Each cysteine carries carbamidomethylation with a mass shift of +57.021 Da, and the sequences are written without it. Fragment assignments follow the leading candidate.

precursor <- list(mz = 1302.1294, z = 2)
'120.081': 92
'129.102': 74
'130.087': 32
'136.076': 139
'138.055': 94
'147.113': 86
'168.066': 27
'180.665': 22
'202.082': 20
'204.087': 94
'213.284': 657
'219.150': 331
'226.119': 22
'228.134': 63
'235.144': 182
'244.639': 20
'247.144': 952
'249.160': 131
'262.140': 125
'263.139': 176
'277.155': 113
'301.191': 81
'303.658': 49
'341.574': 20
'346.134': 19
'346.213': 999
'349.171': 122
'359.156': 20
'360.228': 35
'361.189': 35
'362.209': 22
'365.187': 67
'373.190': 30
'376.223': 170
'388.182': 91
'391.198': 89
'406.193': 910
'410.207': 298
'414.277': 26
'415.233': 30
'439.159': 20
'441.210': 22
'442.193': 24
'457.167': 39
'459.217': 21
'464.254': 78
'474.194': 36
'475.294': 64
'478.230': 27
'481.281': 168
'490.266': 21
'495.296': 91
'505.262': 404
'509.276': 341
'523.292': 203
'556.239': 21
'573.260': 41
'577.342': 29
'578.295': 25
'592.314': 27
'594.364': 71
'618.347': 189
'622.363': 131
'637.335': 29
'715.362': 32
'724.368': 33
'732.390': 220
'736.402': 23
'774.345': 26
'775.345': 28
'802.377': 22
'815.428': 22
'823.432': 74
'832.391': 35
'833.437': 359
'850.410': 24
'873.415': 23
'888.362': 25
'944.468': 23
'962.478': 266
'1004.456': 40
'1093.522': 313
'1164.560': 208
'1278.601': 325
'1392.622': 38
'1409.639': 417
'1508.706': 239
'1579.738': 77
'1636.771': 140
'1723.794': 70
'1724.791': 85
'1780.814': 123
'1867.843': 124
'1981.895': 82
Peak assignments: {"y1 +K": 147.113, "y2 +D": 262.140, "y3 +S": 349.171, "y4 +G": 406.193, "y5 +V": 505.262, "y6 +L": 618.347, "y7 +N": 732.390, "y8 +T": 833.437, "y9 +E": 962.478, "y10 +M": 1093.522, "y11 +A": 1164.560, "y12 +N": 1278.601, "y13 +M": 1409.639, "y14 +V": 1508.706, "y15 +A": 1579.738, "y16 +G": 1636.771, "y17 +S": 1723.794, "y18 +G": 1780.814, "y19 +S": 1867.843, "y20 +N": 1981.895, "b2 +VF": 247.144, "b3 +V": 346.213, "b4 +Y": 509.276, "b5 +I": 622.363, "b6 +N": 736.402, "b7 +S": 823.432, "y1-H2O": 129.102, "y1-NH3": 130.087, "y4-H2O": 388.182, "y7-NH3": 715.362, "y8-H2O": 815.428, "y9-H2O": 944.468, "y13-NH3": 1392.622, "a2": 219.150, "a4": 481.281, "a5": 594.364, "NS internal": 202.082, "IN internal": 228.134, "VY-CO internal": 235.144, "YI-CO internal": 249.160, "VY internal": 263.139, "YI internal": 277.155, "NSGS internal": 346.134, "VGSD internal": 359.156, "VYI internal": 376.223, "YIN internal": 391.198, "FVY internal": 410.207, "YINS internal": 478.230, "VYIN internal": 490.266, "FVYI internal": 523.292, "Imm-F": 120.081, "Imm-Y": 136.076, "y17 iso1": 1724.791}
Leading candidate: VFVYINSGSGAVMNAMETNLVGSDK [99%]
Chemical formula: C112H179N29O38S2 | Theoretical neutral mass: 2602.2407 Da | Share of listed intensity explained: 82% | Protein match: Integrin alpha-4 (ITGA4, P13612) | Precursor neutral mass: 2602.244 Da

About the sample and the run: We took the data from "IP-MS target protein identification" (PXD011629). Monoclonal antibodies were used to immunoprecipitate their target proteins from cell culture extracts, maize or zebrafish tissue lysates. The specific bands, identified by comparison with a negative antibody control on SDS-PAGE and Western blot, were excised and analysed by LC-MS/MS to identify the antigen. Recorded for this sample: material: SDS-PAGE gel band of immunoprecipitate; treatment: immunoprecipitation with monoclonal antibody; extract: antibody pull-down, in-gel digest. The proteins had been digested by trypsin. The technique used to fragment the peptides was HCD.